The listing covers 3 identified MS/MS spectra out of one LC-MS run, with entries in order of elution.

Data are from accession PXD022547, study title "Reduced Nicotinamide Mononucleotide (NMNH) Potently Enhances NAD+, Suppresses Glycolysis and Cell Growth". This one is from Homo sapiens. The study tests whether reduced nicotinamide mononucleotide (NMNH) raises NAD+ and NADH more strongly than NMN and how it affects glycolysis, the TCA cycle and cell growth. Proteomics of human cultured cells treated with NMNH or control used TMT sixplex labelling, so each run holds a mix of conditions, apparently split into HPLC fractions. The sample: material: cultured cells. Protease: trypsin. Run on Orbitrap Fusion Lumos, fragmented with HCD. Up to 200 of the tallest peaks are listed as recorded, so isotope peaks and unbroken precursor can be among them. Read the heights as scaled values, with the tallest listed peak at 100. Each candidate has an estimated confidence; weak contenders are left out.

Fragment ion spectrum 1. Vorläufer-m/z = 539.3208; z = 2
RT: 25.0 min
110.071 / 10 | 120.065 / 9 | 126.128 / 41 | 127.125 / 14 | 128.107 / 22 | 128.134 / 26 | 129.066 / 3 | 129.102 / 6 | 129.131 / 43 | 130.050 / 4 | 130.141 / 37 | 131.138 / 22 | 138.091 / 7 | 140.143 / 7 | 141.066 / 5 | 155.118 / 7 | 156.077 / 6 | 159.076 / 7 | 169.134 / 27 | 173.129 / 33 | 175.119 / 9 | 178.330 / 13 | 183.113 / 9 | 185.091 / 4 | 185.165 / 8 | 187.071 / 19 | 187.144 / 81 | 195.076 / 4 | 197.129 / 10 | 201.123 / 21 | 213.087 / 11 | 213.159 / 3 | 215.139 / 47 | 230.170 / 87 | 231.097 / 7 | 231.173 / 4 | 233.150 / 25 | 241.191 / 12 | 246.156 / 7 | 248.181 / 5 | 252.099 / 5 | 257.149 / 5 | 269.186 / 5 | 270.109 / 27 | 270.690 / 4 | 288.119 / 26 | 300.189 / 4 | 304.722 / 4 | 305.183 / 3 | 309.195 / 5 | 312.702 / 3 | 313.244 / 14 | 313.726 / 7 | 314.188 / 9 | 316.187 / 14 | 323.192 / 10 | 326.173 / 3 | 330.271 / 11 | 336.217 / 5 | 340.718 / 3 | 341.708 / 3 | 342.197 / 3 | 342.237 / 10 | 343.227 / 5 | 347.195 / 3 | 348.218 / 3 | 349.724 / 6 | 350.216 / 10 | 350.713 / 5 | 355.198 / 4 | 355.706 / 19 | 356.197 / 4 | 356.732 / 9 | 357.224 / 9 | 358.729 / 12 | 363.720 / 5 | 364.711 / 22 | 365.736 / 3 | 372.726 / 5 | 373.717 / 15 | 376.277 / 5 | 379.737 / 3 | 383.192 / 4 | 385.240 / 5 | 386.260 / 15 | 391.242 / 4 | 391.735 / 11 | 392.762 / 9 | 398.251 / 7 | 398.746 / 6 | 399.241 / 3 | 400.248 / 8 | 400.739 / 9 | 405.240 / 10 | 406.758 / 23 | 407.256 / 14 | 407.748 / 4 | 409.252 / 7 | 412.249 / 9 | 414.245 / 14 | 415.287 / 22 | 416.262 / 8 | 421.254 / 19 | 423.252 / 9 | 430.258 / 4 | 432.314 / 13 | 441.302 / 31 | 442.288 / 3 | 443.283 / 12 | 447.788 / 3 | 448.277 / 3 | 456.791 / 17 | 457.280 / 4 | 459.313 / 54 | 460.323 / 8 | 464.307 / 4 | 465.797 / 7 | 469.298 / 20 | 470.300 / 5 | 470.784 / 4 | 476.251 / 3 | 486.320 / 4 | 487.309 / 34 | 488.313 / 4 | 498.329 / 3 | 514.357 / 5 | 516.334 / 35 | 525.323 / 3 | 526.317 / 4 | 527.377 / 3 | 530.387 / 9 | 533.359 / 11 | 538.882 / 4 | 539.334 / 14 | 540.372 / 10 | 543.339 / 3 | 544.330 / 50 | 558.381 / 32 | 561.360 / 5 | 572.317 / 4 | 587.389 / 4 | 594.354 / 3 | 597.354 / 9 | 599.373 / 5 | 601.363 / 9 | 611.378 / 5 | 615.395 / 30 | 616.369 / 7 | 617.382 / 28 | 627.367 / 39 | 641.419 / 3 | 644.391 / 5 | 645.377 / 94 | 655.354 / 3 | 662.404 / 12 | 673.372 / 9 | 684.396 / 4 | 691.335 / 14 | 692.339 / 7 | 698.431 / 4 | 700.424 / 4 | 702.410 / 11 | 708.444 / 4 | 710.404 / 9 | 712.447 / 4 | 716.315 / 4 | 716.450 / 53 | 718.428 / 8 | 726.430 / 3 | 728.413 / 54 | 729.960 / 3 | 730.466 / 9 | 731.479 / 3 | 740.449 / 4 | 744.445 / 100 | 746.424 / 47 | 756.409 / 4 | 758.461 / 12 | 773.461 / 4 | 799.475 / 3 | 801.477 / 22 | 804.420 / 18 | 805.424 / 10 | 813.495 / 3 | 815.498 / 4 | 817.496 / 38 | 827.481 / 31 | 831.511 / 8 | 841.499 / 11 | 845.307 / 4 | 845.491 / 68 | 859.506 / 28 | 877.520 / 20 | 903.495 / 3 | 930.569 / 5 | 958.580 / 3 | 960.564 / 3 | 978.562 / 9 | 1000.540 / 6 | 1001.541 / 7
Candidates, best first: {"VTK[TMT6plex]GETLT": "99%"}
Mods: a TMT 6/10/11-plex tag on K3
Share of listed intensity explained: 42%
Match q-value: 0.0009
Measured neutral mass: 1076.627 Da
Peaks accounted for: 120.065 is y1; 126.128 is reporter; 127.125 is reporter; 128.134 is reporter; 129.131 is reporter; 130.141 is reporter; 131.138 is reporter; 173.129 is a2; 183.113 is b2-H2O; 201.123 is b2; 215.139 is y2-H2O; 230.170 is intact tag; 231.173 is intact tag+i; 233.150 is y2; 270.109 is internal-GET-H2O; 288.119 is internal-GET; 316.187 is y3-H2O; 363.720 is b5-H2O²⁺; 372.726 is b5²⁺; 414.245 is b6-H2O²⁺; 423.252 is b6²⁺; 430.258 is y6-H2O²⁺; 470.784 is b7-H2O²⁺; 516.334 is internal-TK[TMT6plex]G; 526.317 is internal-K[TMT6plex]GE-H2O; 530.387 is a3; 544.330 is internal-K[TMT6plex]GE; 558.381 is b3; 645.377 is internal-TK[TMT6plex]GE; 716.450 is a5; 726.430 is b5-H2O; 744.445 is b5; 817.496 is a6; 827.481 is b6-H2O; 845.491 is b6; 859.506 is y6-H2O; 877.520 is y6; 958.580 is b7; 960.564 is y7-H2O; 978.562 is y7

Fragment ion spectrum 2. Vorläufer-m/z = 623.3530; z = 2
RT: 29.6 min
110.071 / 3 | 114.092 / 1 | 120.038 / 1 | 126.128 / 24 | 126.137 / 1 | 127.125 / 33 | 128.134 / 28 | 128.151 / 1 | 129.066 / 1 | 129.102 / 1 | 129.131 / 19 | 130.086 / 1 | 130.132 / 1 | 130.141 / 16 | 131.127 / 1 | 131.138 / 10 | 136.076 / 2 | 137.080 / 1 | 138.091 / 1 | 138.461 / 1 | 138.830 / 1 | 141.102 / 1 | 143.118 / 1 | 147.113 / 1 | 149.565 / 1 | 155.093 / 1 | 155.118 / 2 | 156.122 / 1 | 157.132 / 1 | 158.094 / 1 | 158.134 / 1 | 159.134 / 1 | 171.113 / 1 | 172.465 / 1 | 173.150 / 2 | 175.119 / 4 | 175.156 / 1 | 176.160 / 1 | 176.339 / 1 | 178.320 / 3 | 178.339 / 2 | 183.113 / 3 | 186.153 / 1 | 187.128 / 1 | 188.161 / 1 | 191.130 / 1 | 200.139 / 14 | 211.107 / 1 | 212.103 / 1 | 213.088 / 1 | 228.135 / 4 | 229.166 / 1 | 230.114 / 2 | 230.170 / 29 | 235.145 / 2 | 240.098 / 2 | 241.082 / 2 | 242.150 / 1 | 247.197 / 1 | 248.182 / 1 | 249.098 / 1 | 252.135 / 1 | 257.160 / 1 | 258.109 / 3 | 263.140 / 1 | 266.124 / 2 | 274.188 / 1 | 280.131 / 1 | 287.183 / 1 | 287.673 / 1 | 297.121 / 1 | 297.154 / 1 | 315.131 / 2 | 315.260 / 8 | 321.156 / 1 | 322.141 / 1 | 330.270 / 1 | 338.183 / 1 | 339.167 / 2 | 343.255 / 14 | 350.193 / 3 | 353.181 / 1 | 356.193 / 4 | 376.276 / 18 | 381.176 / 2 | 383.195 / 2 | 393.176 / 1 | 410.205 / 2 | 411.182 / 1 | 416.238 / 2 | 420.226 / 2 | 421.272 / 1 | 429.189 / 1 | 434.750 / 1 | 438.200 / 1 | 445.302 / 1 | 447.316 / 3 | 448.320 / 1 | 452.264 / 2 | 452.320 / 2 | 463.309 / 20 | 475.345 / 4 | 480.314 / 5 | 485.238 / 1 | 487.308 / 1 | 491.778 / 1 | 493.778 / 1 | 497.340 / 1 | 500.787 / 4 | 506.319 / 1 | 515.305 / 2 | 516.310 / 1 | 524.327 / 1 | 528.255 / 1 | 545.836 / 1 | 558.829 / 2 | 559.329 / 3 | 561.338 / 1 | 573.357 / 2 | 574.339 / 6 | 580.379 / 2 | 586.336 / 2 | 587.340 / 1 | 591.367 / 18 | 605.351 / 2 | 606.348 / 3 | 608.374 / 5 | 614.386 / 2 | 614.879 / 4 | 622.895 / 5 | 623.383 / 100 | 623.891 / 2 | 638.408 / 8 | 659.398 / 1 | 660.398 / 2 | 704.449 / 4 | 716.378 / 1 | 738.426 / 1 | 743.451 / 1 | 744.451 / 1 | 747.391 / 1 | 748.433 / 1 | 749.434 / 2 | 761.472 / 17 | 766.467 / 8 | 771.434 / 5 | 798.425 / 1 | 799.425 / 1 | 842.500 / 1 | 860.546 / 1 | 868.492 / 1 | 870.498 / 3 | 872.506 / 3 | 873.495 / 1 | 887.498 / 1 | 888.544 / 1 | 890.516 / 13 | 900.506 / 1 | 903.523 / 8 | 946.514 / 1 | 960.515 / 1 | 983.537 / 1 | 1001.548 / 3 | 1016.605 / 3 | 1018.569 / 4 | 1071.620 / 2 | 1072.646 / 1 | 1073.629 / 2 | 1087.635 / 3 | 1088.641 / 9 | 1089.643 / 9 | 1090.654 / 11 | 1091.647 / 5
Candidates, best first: {"NLQEGLQSK[TMT6plex]": "99%"}
Mods: a TMT 6/10/11-plex tag on K9
Share of listed intensity explained: 45%
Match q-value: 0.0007
Measured neutral mass: 1244.691 Da
Peaks accounted for: 126.128 is reporter; 126.137 is reporter; 127.125 is reporter; 128.134 is reporter; 129.131 is reporter; 130.132 is reporter; 130.141 is reporter; 131.138 is reporter; 200.139 is a2; 211.107 is b2-NH3; 228.135 is b2; 230.170 is intact tag; 297.121 is internal-QEG-H2O; 315.131 is internal-QEG; 338.183 is b3-H2O; 339.167 is b3-NH3; 356.193 is b3; 376.276 is y1; 445.302 is y2-H2O; 463.309 is y2; 485.238 is b4; 500.787 is y7-H2O²⁺; 573.357 is y3-H2O; 574.339 is y3-NH3; 591.367 is y3; 704.449 is y4; 761.472 is y5; 872.506 is y6-H2O; 873.495 is y6-NH3; 890.516 is y6; 1001.548 is y7-NH3; 1018.569 is y7

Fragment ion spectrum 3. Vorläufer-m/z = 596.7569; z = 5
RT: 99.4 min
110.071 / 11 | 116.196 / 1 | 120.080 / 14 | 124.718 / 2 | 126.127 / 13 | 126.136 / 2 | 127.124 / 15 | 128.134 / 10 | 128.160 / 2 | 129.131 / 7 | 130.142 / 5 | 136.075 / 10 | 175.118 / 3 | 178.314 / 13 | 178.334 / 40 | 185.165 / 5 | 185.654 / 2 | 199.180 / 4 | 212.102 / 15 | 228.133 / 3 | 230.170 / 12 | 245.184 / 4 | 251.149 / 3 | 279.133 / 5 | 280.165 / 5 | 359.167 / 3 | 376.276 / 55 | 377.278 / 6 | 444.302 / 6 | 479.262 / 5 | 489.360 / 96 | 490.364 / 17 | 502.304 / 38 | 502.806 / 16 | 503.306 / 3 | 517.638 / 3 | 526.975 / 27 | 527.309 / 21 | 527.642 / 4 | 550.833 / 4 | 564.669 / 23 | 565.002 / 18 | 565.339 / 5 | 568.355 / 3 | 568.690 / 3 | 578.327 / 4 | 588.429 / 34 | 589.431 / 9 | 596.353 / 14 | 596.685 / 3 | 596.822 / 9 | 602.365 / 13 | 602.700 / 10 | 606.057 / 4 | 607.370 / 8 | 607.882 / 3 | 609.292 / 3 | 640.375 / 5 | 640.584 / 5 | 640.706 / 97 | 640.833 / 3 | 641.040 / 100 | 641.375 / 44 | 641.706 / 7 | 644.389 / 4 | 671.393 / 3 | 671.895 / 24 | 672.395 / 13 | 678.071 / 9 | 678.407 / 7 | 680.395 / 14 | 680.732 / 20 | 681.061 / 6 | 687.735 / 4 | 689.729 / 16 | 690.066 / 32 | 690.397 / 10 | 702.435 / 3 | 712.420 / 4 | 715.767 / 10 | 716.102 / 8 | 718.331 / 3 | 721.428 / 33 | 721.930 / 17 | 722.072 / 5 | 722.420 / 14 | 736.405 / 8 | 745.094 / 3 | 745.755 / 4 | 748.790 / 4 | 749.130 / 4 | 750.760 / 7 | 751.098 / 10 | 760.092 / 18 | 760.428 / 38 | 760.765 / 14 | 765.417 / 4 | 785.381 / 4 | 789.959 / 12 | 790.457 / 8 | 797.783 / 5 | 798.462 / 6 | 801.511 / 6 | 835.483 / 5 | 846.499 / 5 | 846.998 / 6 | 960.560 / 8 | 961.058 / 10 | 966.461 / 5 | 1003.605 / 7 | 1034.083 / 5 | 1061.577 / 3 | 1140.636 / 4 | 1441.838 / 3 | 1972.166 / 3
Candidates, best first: {"[TMT6plex]-K[TMT6plex]GMLDPLEVHLLDFPN[Deamidated]IVIK[TMT6plex]": "85%"}
Mods: a TMT 6/10/11-plex tag on the N-terminus, a TMT 6/10/11-plex tag on K1, deamidation on N16 and a TMT 6/10/11-plex tag on K20
Share of listed intensity explained: 72%
Measured neutral mass: 2978.748 Da
Peaks accounted for: 110.071 is imm(H); 120.080 is imm(F); 126.127 is reporter; 126.136 is reporter; 127.124 is reporter; 128.134 is reporter; 129.131 is reporter; 130.142 is reporter; 230.170 is intact tag; 245.184 is y2²⁺; 251.149 is internal-HL; 376.276 is y1; 377.278 is y1+i; 479.262 is internal-LEVH; 489.360 is y2; 490.364 is y2+i; 502.304 is b5²⁺; 502.806 is b5²⁺+i; 503.306 is b5²⁺+2i; 526.975 is b10³⁺; 527.309 is b10³⁺+i; 527.642 is b10³⁺+2i; 550.833 is b6²⁺; 564.669 is b11³⁺; 565.002 is b11³⁺+i; 565.339 is b11³⁺+2i; 588.429 is y3; 589.431 is y3+i; 602.365 is b12³⁺; 602.700 is b12³⁺+i; 607.370 is b7²⁺; 640.706 is b13³⁺; 641.040 is b13³⁺+i; 641.375 is b13³⁺+2i; 641.706 is b13³⁺+3i; 671.895 is b8²⁺; 672.395 is b8²⁺+i; 689.729 is b14³⁺; 690.066 is b14³⁺+i; 690.397 is b14³⁺+2i; 712.420 is b9-H2O²⁺; 721.428 is b9²⁺; 721.930 is b9²⁺+i; 760.428 is b16³⁺; 760.765 is b16³⁺+i; 789.959 is b10²⁺; 790.457 is b10²⁺+i; 846.499 is b11²⁺; 846.998 is b11²⁺+i; 960.560 is b13²⁺; 961.058 is b13²⁺+i; 1003.605 is b5; 1034.083 is b14²⁺; 1441.838 is b9